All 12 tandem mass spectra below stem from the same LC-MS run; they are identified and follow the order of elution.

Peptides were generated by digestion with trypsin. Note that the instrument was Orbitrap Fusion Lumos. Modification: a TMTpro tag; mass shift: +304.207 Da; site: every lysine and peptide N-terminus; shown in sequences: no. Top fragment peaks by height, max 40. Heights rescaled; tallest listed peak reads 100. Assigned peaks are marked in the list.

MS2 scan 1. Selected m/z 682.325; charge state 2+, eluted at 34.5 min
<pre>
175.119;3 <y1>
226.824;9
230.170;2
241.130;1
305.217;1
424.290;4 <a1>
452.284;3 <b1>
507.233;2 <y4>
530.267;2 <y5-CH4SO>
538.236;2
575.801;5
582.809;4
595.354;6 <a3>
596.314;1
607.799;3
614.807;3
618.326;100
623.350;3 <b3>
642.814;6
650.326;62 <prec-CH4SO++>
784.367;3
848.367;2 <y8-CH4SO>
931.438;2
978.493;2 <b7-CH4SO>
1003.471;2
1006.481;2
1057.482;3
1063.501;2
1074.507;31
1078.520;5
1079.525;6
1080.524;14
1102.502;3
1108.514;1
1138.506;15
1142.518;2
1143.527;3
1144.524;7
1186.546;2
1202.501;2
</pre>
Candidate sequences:
- FGNM[Oxidation]SGQM[Oxidation]R | 90%
PTMs: oxidation on M4 and oxidation on M8 | Explained intensity: 27% | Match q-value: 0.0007

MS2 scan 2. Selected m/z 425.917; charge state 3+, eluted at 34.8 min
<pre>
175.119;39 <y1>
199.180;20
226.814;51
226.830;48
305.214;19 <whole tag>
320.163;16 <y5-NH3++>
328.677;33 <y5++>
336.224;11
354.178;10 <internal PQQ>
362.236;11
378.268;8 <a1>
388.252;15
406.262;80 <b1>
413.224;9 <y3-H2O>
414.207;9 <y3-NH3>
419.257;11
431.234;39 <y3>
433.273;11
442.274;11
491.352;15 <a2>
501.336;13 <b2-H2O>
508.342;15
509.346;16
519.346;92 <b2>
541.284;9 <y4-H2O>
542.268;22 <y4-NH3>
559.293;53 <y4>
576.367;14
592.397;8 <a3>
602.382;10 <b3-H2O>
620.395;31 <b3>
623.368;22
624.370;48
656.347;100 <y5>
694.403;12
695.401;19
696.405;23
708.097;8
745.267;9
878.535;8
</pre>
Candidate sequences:
- TLTPQQQR | 99%
PTMs: only the fixed ones | Explained intensity: 62% | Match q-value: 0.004

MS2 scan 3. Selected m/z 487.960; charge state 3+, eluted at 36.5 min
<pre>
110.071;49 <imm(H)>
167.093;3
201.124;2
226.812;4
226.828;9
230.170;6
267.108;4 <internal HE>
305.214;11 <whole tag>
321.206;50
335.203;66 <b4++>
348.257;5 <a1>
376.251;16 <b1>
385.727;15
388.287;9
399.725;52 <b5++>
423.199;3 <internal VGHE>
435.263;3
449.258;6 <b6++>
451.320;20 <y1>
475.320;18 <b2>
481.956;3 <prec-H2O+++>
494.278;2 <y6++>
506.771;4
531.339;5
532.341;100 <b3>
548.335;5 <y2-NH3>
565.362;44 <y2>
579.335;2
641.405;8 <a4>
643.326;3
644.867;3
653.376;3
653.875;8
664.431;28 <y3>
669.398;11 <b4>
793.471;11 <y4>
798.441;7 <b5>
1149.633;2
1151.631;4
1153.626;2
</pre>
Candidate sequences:
- AVGHEVNK | 99%
PTMs: only the fixed ones | Explained intensity: 77% | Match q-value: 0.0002

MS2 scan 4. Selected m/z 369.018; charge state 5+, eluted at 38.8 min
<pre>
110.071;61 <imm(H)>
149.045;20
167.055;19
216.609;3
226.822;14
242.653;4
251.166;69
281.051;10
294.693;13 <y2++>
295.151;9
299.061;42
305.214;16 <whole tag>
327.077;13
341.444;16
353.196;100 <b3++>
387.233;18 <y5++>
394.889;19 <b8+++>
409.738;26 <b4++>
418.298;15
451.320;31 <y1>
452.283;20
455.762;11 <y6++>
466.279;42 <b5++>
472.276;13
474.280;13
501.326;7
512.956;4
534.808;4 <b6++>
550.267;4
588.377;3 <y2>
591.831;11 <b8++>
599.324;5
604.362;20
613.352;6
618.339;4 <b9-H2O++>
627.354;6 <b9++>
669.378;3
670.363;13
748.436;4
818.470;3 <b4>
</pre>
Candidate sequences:
- REDLLHGGAHK | 99%
PTMs: only the fixed ones | Explained intensity: 52% | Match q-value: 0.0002

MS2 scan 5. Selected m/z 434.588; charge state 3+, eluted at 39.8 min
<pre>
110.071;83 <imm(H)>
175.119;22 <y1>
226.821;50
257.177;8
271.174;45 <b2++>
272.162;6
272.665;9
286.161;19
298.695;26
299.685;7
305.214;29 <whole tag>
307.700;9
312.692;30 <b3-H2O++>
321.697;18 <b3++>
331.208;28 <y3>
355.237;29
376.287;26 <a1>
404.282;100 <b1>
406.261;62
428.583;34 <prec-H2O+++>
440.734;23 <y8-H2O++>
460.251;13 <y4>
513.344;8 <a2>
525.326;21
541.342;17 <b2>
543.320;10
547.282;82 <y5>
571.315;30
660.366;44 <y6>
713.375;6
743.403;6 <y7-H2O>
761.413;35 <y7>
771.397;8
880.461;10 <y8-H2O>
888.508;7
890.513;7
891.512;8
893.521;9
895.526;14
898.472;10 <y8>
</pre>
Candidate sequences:
- VHTLSEGVR | 99%
PTMs: only the fixed ones | Explained intensity: 66% | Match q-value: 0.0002

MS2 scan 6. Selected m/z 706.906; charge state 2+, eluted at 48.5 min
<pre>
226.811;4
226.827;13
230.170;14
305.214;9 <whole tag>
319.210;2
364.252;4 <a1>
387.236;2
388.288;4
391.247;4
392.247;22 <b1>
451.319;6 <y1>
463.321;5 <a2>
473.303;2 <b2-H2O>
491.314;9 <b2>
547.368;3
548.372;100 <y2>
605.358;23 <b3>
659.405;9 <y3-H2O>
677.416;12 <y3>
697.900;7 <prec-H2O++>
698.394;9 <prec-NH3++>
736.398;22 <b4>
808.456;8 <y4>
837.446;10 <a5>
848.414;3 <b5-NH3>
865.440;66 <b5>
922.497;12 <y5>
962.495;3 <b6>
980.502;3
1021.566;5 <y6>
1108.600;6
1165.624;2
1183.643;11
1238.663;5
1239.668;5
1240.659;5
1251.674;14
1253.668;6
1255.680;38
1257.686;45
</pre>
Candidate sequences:
- SVNMEPK | 99%
PTMs: only the fixed ones | Explained intensity: 65% | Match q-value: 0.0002

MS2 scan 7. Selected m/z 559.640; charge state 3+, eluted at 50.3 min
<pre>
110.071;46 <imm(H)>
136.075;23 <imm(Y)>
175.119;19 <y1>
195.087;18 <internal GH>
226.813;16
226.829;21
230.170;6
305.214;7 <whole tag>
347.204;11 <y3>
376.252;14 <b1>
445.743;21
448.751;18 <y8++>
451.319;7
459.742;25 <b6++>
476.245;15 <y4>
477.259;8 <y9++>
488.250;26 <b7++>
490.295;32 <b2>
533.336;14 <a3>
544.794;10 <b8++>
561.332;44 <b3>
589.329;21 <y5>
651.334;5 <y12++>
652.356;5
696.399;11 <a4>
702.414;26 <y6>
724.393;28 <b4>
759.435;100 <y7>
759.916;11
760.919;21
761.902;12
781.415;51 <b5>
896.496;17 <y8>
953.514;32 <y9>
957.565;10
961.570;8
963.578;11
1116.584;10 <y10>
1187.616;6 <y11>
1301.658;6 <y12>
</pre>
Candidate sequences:
- ANAYGHGLLETAR | 99%
PTMs: only the fixed ones | Explained intensity: 81% | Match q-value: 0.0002

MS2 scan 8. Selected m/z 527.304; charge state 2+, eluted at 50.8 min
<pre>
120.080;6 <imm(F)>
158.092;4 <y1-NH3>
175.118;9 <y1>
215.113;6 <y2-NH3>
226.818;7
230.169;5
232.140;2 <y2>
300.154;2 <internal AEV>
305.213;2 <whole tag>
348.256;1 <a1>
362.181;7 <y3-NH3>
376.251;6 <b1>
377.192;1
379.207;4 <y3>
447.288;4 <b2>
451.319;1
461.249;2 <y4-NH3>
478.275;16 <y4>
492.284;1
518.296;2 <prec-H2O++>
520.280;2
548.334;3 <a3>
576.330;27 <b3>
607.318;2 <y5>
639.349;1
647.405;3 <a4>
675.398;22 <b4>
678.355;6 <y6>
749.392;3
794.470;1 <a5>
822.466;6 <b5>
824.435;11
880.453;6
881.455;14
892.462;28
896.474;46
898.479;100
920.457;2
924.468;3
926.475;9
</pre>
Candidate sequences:
- AAEVFGR | 99%
PTMs: only the fixed ones | Explained intensity: 37% | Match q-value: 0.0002

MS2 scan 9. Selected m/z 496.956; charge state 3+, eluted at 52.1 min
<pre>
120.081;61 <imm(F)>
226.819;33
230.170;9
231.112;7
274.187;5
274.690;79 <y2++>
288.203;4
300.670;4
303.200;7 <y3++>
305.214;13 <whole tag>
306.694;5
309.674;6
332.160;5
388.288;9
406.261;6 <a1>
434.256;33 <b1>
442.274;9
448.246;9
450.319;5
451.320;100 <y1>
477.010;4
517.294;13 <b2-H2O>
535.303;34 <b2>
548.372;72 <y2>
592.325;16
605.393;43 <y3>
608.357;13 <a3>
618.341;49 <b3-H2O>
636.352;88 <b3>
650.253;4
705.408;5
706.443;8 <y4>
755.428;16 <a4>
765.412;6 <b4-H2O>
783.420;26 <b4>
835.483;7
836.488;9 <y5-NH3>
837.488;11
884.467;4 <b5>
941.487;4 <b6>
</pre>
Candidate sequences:
- ETTFTGPK | 99%
PTMs: only the fixed ones | Explained intensity: 81% | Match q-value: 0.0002

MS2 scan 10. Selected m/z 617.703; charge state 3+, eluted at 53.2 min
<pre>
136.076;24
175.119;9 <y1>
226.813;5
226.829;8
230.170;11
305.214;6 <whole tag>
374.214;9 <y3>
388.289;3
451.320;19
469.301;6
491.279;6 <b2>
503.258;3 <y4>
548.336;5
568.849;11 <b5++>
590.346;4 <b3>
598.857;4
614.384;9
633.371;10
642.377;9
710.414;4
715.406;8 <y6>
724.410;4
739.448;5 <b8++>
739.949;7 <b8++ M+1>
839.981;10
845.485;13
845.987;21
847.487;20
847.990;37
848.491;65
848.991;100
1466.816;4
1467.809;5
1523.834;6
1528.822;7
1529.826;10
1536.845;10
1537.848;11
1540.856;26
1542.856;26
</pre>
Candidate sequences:
- GEVNKVIEQAR | 90%
PTMs: only the fixed ones | Explained intensity: 12% | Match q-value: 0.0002

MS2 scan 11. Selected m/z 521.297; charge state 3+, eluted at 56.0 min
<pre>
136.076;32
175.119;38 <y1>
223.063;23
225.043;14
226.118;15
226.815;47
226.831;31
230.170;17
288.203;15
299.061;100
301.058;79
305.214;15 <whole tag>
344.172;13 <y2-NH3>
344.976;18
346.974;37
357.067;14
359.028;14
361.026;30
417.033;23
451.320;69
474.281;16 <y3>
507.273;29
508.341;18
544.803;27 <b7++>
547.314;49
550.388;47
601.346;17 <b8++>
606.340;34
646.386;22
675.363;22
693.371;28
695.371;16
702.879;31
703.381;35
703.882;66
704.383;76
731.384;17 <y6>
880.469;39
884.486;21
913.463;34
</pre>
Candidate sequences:
- LREQGAELWR | 90%
PTMs: only the fixed ones | Explained intensity: 11% | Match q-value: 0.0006

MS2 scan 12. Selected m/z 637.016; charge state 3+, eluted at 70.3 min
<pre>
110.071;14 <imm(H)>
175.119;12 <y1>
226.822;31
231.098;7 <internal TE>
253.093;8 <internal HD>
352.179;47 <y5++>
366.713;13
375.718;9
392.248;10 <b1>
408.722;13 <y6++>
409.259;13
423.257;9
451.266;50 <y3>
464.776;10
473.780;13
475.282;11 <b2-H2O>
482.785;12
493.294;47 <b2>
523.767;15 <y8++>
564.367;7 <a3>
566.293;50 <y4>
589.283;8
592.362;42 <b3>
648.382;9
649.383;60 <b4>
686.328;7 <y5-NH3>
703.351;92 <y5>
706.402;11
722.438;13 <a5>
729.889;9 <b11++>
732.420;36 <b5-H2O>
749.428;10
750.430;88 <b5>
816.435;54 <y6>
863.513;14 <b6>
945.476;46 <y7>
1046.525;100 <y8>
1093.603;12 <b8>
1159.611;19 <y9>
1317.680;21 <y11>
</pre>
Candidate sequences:
- STVGTITEIHDYLR | 99%
PTMs: only the fixed ones | Explained intensity: 86% | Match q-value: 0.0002